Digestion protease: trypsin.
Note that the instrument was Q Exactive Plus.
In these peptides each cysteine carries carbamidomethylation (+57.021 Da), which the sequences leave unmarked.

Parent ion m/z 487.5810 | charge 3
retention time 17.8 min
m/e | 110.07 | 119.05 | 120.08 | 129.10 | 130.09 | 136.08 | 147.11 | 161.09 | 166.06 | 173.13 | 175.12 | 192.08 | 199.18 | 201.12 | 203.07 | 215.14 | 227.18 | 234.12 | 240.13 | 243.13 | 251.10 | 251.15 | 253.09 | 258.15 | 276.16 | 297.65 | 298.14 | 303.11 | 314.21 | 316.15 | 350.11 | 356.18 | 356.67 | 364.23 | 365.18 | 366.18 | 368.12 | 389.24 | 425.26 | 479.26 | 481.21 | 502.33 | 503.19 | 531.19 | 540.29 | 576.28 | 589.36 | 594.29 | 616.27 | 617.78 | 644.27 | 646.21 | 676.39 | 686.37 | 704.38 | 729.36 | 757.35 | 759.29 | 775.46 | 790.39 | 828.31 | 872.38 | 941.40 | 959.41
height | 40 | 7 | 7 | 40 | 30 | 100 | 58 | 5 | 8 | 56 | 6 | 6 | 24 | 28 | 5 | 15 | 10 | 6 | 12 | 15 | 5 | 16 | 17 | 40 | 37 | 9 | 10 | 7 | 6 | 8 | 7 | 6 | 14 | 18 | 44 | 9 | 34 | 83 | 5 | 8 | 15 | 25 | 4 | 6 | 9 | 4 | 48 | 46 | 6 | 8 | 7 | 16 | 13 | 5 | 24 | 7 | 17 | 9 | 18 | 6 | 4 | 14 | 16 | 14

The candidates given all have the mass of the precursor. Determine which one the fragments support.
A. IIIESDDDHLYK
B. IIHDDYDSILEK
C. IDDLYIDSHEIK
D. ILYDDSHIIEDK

IIHDDYDSILEK, labeled B. How many b and y ions match? 5 for A, 16 for B, 2 for C and 3 for D.

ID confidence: 0.99
Ion assignments: 136.08 [immonium Y], 389.24 [y(3)+], 147.11 [y(1)+], 173.13 [internal SI-CO], 589.36 [y(5)+], 594.29 [b(5)+], 129.10 [y(1)-H2O+], 258.15 [y(2)-H2O+], 110.07 [immonium H], 276.16 [y(2)+], 368.12 [internal HDD], 130.09 [y(1)-NH3+], 201.12 [internal SI], 502.33 [y(4)+], 704.38 [y(6)+], 199.18 [a(2)+], 364.23 [b(3)+], 253.09 [internal HD], 757.35 [b(6)+], 251.15 [internal IH], 941.40 [b(8)-H2O+], 243.13 [internal LE], 481.21 [internal IHDD], 215.14 [internal LE-CO], 872.38 [b(7)+], 959.41 [b(8)+], 240.13 [b(4)++], 227.18 [b(2)+], 298.14 [internal DSI-H2O], 366.18 [internal IHD], 297.65 [b(5)++], 479.26 [b(4)+], 316.15 [internal DSI], 617.78 [y(10)++], 729.36 [a(6)+], 314.21 [internal SIL], 531.19 [internal HDDY], 686.37 [y(6)-H2O+], 203.07 [internal DS], 576.28 [b(5)-H2O+]